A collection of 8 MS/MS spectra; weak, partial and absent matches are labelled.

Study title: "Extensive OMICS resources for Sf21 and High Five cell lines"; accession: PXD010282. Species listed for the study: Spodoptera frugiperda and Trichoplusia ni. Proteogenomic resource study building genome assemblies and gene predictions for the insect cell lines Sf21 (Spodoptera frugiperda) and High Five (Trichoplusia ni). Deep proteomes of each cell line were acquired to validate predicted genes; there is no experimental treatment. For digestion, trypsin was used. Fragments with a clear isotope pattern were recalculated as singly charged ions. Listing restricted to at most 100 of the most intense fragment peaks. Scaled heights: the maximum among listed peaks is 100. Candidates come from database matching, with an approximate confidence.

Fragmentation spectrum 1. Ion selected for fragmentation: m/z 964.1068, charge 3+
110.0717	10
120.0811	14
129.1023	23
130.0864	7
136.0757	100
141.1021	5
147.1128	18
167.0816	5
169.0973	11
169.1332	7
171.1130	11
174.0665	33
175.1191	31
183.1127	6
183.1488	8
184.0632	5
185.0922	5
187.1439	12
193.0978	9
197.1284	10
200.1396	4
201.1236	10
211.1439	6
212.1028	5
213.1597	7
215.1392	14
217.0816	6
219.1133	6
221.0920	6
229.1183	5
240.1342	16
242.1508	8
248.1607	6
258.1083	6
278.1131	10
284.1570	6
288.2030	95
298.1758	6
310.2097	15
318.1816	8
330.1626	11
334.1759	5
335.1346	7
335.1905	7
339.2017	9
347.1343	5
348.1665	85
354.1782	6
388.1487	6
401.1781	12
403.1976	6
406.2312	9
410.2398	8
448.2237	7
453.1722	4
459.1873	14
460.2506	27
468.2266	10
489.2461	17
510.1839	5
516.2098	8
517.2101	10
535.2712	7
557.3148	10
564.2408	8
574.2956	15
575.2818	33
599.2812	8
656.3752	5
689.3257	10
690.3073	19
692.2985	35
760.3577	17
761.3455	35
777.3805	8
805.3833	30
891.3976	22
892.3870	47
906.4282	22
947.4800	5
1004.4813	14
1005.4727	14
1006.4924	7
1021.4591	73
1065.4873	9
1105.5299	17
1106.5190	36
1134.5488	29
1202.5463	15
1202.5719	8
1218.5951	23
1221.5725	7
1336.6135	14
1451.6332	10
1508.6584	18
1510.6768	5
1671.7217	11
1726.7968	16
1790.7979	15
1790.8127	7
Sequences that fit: {"REDYQLTDISDDGYLTLMADN[Deamidated]GDLR": "fairly confident"}
Monoisotopic mass: 2889.2974 Da; Error: +0.4 ppm; Matched intensity: 54%; Cleavages seen: 21 of 24; Neutral mass: 2889.299 Da
Peaks accounted for:
  136.0757 imm Y
  175.1191 y1
  183.1127 int. IS-H2O
  187.1439 int. LT-CO
  193.0978 int. GY-CO
  197.1284 int. LT-H2O
  201.1236 int. IS
  215.1392 int. LT
  217.0816 int. TD
  221.0920 int. GY
  229.1183 int. DI
  242.1508 int. QL
  288.2030 y2
  334.1759 int. GYL
  401.1781 b3
  403.1976 b6²⁺
  460.2506 y4
  564.2408 b4
  575.2818 y5
  690.3073 y6
  692.2985 b5
  761.3455 y7
  805.3833 b6
  892.3870 y8
  906.4282 b7
  1005.4727 y9
  1021.4591 b8
  1065.4873 b18²⁺
  1106.5190 y10
  1134.5488 b9
  1202.5719 y11-NH3
  1221.5725 b10
  1336.6135 b11
  1451.6332 b12
  1508.6584 b13
  1671.7217 b14

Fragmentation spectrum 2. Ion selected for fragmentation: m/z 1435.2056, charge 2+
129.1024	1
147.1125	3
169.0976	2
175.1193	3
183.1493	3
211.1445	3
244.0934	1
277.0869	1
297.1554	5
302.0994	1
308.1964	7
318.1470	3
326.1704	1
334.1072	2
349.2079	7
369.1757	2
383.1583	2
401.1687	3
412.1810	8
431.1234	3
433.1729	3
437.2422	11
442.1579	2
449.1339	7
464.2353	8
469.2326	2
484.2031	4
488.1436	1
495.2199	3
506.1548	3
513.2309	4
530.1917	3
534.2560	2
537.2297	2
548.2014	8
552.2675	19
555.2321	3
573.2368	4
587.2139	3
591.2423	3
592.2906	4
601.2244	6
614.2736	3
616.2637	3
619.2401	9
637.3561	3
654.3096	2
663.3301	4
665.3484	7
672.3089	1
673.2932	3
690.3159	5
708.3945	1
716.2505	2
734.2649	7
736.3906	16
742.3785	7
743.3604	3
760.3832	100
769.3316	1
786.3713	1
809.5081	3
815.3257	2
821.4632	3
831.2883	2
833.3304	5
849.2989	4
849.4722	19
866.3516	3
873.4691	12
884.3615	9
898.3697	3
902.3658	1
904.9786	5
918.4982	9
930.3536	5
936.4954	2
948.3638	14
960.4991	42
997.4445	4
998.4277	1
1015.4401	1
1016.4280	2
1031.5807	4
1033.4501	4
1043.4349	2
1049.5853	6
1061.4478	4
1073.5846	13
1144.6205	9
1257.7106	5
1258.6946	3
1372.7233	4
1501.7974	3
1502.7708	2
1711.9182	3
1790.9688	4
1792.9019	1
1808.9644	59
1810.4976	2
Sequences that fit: {"VN[Deamidated]GEM[Oxidation]GLDDLPPIEDLAISLPAQDTTK": "fairly confident"}
Monoisotopic mass: 2868.3950 Da; Error: +0.6 ppm; Matched intensity: 74%; Cleavages seen: 18 of 26; Neutral mass: 2868.397 Da
Peaks accounted for:
  129.1024 y1-H2O
  147.1125 y1
  169.0976 int. PA
  183.1493 int. LP-CO
  211.1445 int. LP
  244.0934 int. QD
  277.0869 int. EM[Oxidation]
  297.1554 int. PAQ
  302.0994 int. N[Deamidated]GE
  308.1964 int. LPP
  318.1470 int. M[Oxidation]GL
  326.1704 int. DLP
  334.1072 int. GEM[Oxidation]
  349.2079 y3
  383.1583 b4-H2O
  401.1687 b4
  412.1810 int. PAQD
  433.1729 int. M[Oxidation]GLD
  437.2422 int. PPIE
  449.1339 int. N[Deamidated]GEM[Oxidation]
  464.2353 y4
  484.2031 b5-CH4SO
  513.2309 int. PAQDT
  530.1917 b5-H2O
  548.2014 b5
  552.2675 int. PPIED
  587.2139 b6-H2O
  592.2906 y5
  614.2736 int. PAQDTT
  654.3096 b7-CH4SO
  663.3301 y6
  665.3484 int. PPIEDL
  742.3785 y7-H2O
  743.3604 y7-NH3
  760.3832 y7
  769.3316 b8-CH4SO
  815.3257 b8-H2O
  833.3304 b8
  873.4691 y8
  884.3615 b9-CH4SO
  904.9786 y17²⁺
  930.3536 b9-H2O
  948.3638 b9
  960.4991 y9
  997.4445 b10-CH4SO
  1033.4501 a10
  1043.4349 b10-H2O
  1061.4478 b10
  1073.5846 y10
  1144.6205 y11
  1257.7106 y12
  1372.7233 y13
  1711.9182 y16
  1790.9688 y17-H2O
  1808.9644 y17

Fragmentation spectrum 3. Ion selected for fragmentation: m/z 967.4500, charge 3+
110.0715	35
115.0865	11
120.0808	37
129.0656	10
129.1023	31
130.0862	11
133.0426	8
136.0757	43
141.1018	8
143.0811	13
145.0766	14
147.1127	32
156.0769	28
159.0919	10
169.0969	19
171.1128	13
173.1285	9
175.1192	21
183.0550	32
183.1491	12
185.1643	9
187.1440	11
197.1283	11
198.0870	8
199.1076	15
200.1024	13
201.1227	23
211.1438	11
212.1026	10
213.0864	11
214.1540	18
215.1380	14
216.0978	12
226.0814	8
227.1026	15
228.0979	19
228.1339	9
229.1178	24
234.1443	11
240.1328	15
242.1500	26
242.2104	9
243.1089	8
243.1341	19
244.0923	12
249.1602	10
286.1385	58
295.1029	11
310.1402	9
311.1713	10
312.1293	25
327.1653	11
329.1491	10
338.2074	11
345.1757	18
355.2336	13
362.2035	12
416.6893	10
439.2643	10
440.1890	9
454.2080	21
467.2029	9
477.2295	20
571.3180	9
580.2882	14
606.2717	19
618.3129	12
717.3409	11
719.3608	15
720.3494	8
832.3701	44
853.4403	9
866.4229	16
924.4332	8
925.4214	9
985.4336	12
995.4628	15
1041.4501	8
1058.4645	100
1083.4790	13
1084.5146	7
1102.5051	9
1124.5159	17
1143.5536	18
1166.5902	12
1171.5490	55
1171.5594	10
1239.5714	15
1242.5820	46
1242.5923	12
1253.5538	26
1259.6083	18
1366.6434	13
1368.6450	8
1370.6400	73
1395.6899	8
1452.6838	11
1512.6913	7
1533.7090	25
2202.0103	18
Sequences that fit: {"NSQHLHDPEIAQYLEEEFIEDQSK with an M+1 precursor": "confident"}
Monoisotopic mass: 2898.3308 Da; Matched intensity: 54%; Cleavages seen: 19 of 23; Neutral mass: 2899.328 Da (M+1 peak)
Peaks accounted for:
  110.0715 imm H
  120.0808 imm F
  129.1023 y1-H2O
  130.0862 y1-NH3
  136.0757 imm Y
  147.1127 y1
  198.0870 int. SQ-H2O
  199.1076 int. PE-CO
  200.1024 int. AQ
  213.0864 int. DP
  215.1380 int. EI-CO
  216.0978 int. SQ
  227.1026 int. PE
  234.1443 y2
  243.1341 int. EI
  244.0923 int. DQ
  312.1293 b3-H2O
  345.1757 y3-NH3
  362.2035 y3
  416.6893 b7²⁺
  467.2029 b4
  477.2295 y4
  580.2882 b5
  606.2717 y5
  717.3409 b6
  719.3608 y6
  832.3701 b7
  866.4229 y7
  995.4628 y8
  1041.4501 b9-NH3
  1058.4645 b9
  1083.4790 y18-NH3²⁺
  1124.5159 y9
  1143.5536 a10
  1171.5490 b10
  1242.5820 b11
  1253.5538 y10
  1366.6434 y11
  1370.6400 b12
  1512.6913 y12-NH3
  1533.7090 b13

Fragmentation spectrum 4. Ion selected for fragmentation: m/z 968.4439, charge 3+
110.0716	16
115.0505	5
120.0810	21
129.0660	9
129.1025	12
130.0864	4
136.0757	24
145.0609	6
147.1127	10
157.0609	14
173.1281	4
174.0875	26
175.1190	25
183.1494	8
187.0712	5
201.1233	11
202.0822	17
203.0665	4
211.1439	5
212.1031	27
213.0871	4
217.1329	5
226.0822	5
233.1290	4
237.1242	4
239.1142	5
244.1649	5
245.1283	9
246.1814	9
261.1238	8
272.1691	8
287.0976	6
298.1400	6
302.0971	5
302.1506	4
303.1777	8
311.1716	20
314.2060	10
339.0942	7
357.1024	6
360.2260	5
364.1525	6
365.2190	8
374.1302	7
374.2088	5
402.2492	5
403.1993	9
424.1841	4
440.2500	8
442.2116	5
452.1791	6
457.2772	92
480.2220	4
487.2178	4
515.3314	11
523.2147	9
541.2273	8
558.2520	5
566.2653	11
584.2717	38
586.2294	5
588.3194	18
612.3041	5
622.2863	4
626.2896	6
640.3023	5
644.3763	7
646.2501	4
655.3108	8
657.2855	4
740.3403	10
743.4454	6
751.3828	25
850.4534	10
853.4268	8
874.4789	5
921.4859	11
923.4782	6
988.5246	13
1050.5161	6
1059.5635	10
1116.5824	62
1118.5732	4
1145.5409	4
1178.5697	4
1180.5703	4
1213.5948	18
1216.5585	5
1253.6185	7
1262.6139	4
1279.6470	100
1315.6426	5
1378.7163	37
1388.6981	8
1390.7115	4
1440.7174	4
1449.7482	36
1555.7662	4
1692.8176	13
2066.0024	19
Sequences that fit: {"NSN[Deamidated]GETSFPYLHDNIYEAVYMPNVK": "fairly confident"}
Monoisotopic mass: 2902.3120 Da; Error: -0.7 ppm; Matched intensity: 39%; Cleavages seen: 16 of 24; Neutral mass: 2902.310 Da
Peaks accounted for:
  110.0716 imm H
  120.0810 imm F
  129.1025 y1-H2O
  130.0864 y1-NH3
  136.0757 imm Y
  147.1127 y1
  174.0875 a2
  202.0822 b2
  246.1814 y2
  302.0971 int. N[Deamidated]GE
  311.1716 int. PNV
  357.1024 b4-NH3
  360.2260 y3
  364.1525 int. YEA
  374.1302 b4
  374.2088 int. PYL
  440.2500 y4-NH3
  442.2116 int. MPNV
  457.2772 y4
  480.2220 int. LHDN
  588.3194 y5
  626.2896 int. PYLHD
  740.3403 int. PYLHDN
  751.3828 y6
  850.4534 y7
  921.4859 y8
  1050.5161 y9
  1213.5948 y10
  1440.7174 y12
  1555.7662 y13
  1692.8176 y14
  2066.0024 y17

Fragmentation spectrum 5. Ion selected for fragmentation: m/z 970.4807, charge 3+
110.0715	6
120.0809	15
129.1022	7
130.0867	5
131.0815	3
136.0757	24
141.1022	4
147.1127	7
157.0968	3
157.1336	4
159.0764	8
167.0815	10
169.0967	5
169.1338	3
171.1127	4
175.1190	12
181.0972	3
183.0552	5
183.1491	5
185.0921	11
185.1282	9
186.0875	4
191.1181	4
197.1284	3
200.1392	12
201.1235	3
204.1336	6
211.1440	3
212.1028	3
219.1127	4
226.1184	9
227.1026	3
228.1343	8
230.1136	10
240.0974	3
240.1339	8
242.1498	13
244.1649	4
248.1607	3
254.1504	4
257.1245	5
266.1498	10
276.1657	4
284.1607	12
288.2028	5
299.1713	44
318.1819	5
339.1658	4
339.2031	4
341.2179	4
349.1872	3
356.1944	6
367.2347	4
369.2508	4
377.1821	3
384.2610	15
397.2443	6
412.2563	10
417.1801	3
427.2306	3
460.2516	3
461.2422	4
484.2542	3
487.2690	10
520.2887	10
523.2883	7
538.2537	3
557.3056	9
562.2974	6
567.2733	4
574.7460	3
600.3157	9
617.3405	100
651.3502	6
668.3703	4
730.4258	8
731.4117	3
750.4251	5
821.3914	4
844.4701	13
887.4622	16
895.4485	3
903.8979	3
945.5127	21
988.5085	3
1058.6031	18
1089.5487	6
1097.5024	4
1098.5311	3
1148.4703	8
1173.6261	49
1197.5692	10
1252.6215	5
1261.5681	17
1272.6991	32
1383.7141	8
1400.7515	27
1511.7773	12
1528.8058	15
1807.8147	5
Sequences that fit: {"GM[Oxidation]PVHFNYDAIPSVIYTTPEVGW[Oxidation]VGK": "doubtful"}
Neutral mass: 2908.420 Da
Peaks accounted for:
  110.0715 imm H
  120.0809 imm F
  129.1022 y1-H2O
  130.0867 y1-NH3
  136.0757 imm Y
  147.1127 y1
  204.1336 y2
  487.2690 y4-H2O
  562.2974 y5
  574.7460 b10²⁺
  887.4622 y8
  988.5085 y9
  1089.5487 y10
  1148.4703 b10
  1197.5692 b11-CH4SO
  1252.6215 y11
  1261.5681 b11

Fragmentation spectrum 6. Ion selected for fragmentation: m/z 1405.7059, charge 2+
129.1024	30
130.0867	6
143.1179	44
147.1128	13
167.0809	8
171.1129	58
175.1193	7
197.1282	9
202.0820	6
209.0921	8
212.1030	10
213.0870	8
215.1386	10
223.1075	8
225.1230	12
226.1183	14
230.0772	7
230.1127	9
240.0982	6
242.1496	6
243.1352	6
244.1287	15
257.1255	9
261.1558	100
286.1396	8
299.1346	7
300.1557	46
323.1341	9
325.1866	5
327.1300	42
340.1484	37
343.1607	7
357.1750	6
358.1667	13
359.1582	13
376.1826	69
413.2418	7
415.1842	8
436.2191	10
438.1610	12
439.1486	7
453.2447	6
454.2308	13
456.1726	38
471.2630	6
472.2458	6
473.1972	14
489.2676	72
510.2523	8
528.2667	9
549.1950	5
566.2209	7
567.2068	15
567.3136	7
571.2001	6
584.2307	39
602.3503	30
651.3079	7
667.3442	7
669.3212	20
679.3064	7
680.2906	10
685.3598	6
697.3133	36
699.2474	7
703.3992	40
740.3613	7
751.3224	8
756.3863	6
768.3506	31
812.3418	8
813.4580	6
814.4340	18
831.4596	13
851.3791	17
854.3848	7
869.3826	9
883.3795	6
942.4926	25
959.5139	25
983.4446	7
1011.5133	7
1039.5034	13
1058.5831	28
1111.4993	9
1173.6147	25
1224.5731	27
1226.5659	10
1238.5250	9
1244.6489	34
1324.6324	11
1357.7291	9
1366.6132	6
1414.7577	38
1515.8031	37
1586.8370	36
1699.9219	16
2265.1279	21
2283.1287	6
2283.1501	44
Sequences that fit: {"GLELDPNN[Deamidated]EQLATGLADVQQTIIDNK": "tentative", "GLELDPN[Deamidated]NEQLATGLADVQQTIIDNK": "tentative"}
Neutral mass: 2809.397 Da
Peaks accounted for (top candidate):
  129.1024 y1-H2O
  130.0867 y1-NH3
  143.1179 a2
  147.1128 y1
  171.1129 b2
  197.1282 int. TI-H2O
  202.0820 int. NN[Deamidated]-CO
  212.1030 int. PN
  213.0870 int. DP
  215.1386 int. TI
  225.1230 int. LE-H2O
  230.0772 int. NN[Deamidated]
  230.1127 int. QT
  242.1496 int. QL
  243.1352 int. LE
  244.1287 y2-NH3
  257.1255 int. QQ
  261.1558 y2
  286.1396 int. ADV
  300.1557 b3
  327.1300 int. DPN
  343.1607 int. DVQ
  357.1750 int. GLAD
  359.1582 y3-NH3
  376.1826 y3
  413.2418 b4
  456.1726 int. PNN[Deamidated]E
  472.2458 y4-NH3
  489.2676 y4
  510.2523 b5-H2O
  528.2667 b5
  584.2307 int. PNN[Deamidated]EQ
  602.3503 y5
  697.3133 int. PNN[Deamidated]EQL
  703.3992 y6
  814.4340 y7-NH3
  831.4596 y7
  854.3848 b8
  942.4926 y8-NH3
  959.5139 y8
  1058.5831 y9
  1111.4993 b10
  1173.6147 y10
  1224.5731 b11
  1244.6489 y11
  1357.7291 y12
  1414.7577 y13
  1515.8031 y14
  1586.8370 y15
  1699.9219 y16
  2265.1279 y21-H2O
  2283.1501 y21

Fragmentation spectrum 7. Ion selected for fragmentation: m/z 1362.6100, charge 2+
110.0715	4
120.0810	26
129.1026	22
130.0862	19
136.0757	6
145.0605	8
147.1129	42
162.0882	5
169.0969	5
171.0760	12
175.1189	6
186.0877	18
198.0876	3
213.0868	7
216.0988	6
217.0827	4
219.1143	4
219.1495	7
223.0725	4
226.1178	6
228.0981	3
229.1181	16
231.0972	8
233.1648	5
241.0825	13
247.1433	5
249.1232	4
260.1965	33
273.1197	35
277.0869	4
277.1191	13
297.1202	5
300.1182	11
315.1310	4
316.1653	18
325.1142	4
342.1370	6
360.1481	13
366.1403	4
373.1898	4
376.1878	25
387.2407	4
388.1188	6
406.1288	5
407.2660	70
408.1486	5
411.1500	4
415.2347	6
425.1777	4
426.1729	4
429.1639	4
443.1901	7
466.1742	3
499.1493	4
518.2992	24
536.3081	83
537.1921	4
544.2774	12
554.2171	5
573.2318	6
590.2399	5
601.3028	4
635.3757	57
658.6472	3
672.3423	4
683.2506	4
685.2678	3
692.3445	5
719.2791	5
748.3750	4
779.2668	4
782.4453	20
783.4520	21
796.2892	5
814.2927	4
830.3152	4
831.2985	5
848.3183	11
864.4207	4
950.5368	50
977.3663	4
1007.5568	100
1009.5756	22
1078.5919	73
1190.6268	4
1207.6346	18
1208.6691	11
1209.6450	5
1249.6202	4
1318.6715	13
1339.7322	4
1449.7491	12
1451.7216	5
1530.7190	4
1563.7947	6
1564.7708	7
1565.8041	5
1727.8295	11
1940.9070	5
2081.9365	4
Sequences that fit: {"SGQSTEEEM[Oxidation]YNNQEAGPAFVEFLK with an M+3 precursor": "leaning", "SGQSTEEEM[Oxidation]YN[Deamidated]NQEAGPAFVEFLK with an M+2 precursor": "doubtful"}
Neutral mass: 2723.205 Da (M+3 peak)
Peaks accounted for (top candidate):
  120.0810 imm F
  129.1026 y1-H2O
  130.0862 y1-NH3
  136.0757 imm Y
  145.0605 b2
  147.1129 y1
  169.0969 int. PA
  186.0877 int. GQ
  198.0876 int. QS-H2O
  213.0868 int. TE-H2O
  216.0988 int. QS
  219.1143 int. AF
  219.1495 int. FV-CO
  226.1178 int. AGP
  229.1181 int. VE
  231.0972 int. TE
  247.1433 int. FV
  249.1232 int. EF-CO
  260.1965 y2
  273.1197 b3
  277.0869 int. EM[Oxidation]
  277.1191 int. EF
  316.1653 int. PAF
  342.1370 b4-H2O
  360.1481 b4
  373.1898 int. GPAF
  376.1878 int. FVE
  388.1188 int. EEM[Oxidation]-H2O
  406.1288 int. EEM[Oxidation]
  407.2660 y3
  415.2347 int. PAFV
  443.1901 b5-H2O
  518.2992 y4-H2O
  536.3081 y4
  544.2774 int. PAFVE
  590.2399 b6
  635.3757 y5
  719.2791 b7
  782.4453 y6
  783.4520 y6 iso1
  830.3152 b8-H2O
  831.2985 b8-NH3
  848.3183 b8
  950.5368 y8
  1007.5568 y9
  1078.5919 y10
  1207.6346 y11
  1318.6715 y12-NH3
  1449.7491 y13
  1563.7947 y14

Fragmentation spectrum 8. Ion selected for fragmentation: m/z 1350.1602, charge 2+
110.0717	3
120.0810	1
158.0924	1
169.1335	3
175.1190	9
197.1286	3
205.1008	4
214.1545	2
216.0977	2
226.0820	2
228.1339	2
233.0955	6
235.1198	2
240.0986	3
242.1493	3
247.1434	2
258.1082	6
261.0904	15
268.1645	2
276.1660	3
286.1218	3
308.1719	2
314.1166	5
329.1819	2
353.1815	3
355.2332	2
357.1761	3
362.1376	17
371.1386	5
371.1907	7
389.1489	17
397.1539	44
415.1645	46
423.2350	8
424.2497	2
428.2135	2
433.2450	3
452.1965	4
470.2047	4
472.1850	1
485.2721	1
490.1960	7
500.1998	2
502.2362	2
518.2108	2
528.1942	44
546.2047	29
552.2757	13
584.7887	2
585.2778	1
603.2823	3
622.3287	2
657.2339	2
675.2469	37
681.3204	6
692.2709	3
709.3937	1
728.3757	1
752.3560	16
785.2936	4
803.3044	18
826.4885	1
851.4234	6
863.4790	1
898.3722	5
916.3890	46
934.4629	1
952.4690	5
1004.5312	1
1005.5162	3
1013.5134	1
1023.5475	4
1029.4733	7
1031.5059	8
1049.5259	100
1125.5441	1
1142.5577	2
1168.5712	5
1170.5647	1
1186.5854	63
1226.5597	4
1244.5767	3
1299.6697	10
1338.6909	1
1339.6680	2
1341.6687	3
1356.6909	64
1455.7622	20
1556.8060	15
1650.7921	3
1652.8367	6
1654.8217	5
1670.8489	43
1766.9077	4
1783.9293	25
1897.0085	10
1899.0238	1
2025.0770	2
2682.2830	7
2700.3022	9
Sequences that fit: {"C[Pyro-carbamidomethyl]GITMEQLINTVGIHPTVAEEFTR": "leaning"}
Neutral mass: 2698.306 Da
Peaks accounted for:
  110.0717 imm H
  120.0810 imm F
  158.0924 y1-NH3
  175.1190 y1
  205.1008 int. TM-CO
  214.1545 int. QL-CO
  216.0977 int. NT
  228.1339 int. IN
  233.0955 int. TM
  235.1198 int. HP
  240.0986 int. EQ-H2O
  242.1493 int. QL
  258.1082 int. EQ
  261.0904 int. ME
  276.1660 y2
  286.1218 a3
  308.1719 int. GIH
  314.1166 b3
  329.1819 int. INT
  353.1815 int. EQL-H2O
  355.2332 int. QLI
  362.1376 int. TME
  371.1386 int. MEQ-H2O
  371.1907 int. EQL
  389.1489 int. MEQ
  397.1539 b4-H2O
  415.1645 b4
  423.2350 y3
  490.1960 int. TMEQ
  502.2362 int. MEQL
  518.2108 a5
  528.1942 b5-H2O
  546.2047 b5
  552.2757 y4
  657.2339 b6-H2O
  675.2469 b6
  681.3204 y5
  728.3757 y13²⁺
  752.3560 y6
  785.2936 b7-H2O
  803.3044 b7
  851.4234 y7
  898.3722 b8-H2O
  916.3890 b8
  934.4629 y8-H2O
  952.4690 y8
  1004.5312 y18-NH3²⁺
  1029.4733 b9
  1031.5059 y9-H2O
  1049.5259 y9
  1168.5712 y10-H2O
  1186.5854 y10
  1226.5597 b11-H2O
  1299.6697 y11
  1338.6909 y12-H2O
  1339.6680 y12-NH3
  1356.6909 y12
  1455.7622 y13
  1556.8060 y14
  1650.7921 b15
  1652.8367 y15-H2O
  1670.8489 y15
  1766.9077 y16-NH3
  1783.9293 y16
  1897.0085 y17
  2025.0770 y18